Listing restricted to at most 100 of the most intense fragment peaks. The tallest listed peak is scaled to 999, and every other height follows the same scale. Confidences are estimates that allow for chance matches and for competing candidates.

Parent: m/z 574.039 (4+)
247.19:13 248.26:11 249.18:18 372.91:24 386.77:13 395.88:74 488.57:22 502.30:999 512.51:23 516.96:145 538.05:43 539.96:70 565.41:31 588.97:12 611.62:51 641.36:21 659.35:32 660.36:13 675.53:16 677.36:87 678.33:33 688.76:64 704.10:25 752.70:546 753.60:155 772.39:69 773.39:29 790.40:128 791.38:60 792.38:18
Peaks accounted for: 538.05 y10++; 704.10 y13++; 752.70 y14++; 502.30 y14+++; 677.36 b6+; 790.40 b7+; 659.35 b6-H2O+; 772.39 b7-H2O+; 660.36 b6-H2O+ isotope; 678.33 b6+ isotope; 773.39 b7-H2O+ isotope; 791.38 b7+ isotope
Candidate sequences:
* ETPDSFIPGQFVNPANPAVHR, highly likely, 90%
Mods: none; Chemical formula: C103H153N29O31; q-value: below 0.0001; Measured neutral mass: 2292.127 Da

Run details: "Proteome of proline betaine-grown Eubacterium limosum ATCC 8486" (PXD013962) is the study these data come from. The sample was obtained from Eubacterium limosum. Sample details: strain: ATCC 8486; material: cells; medium: defined medium with 50 mM proline betaine; treatment: growth substrate proline betaine. Proteolysis was carried out with trypsin. The instrument in this experiment was Orbitrap Fusion. Fragments were measured at unit resolution, so match them within 0.5 m/z.